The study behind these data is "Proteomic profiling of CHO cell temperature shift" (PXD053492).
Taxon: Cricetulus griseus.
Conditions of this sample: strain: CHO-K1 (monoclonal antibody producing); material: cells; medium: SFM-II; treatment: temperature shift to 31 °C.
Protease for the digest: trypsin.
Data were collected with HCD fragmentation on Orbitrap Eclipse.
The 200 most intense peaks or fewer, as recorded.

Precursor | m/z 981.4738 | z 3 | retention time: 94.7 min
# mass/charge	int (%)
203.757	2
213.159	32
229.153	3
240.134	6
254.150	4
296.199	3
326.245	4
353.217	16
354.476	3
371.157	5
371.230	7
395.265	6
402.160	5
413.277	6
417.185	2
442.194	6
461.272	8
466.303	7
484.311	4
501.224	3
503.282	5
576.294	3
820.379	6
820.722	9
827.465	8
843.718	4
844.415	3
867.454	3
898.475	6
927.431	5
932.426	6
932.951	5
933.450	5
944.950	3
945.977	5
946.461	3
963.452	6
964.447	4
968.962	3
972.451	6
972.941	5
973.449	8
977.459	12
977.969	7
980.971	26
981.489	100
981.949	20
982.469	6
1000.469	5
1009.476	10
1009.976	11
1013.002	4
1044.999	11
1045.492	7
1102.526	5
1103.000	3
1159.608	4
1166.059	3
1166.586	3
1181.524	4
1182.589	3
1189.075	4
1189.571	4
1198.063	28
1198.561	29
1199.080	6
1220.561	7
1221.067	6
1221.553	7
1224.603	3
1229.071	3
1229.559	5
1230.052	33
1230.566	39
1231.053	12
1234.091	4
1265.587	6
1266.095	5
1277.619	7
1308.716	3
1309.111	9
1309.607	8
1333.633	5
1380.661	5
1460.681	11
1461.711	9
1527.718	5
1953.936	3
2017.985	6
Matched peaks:
- 213.159: b2
- 326.245: b3
- 371.157: int PSAD
- 395.265: b4-H2O
- 413.277: b4
- 442.194: int PSADA
- 461.272: y4
- 466.303: b5-H2O
- 484.311: b5
- 576.294: y5
- 867.454: y7
- 1000.469: y17-H2O++
- 1009.476: y17++
- 1009.976: y17++ isotope
- 1044.999: y18++
- 1045.492: y18++ isotope
- 1102.526: b21++
- 1181.524: y21++
- 1198.063: y22-CH4SO++
- 1198.561: y22-CH4SO++ isotope
- 1221.553: y22-NH3++
- 1224.603: y10
- 1230.052: y22++
- 1265.587: y23++
- 1266.095: y23++ isotope
- 1309.111: y24++
- 1309.607: y24++ isotope
- 1333.633: b25-NH3++
- 1380.661: y12
- 1527.718: y13
- 1953.936: y17-CH4SO
Peptide: VIISAPSADAPM(ox)FVM(ox)GVNQDKYDNSLK
Match probability: 75%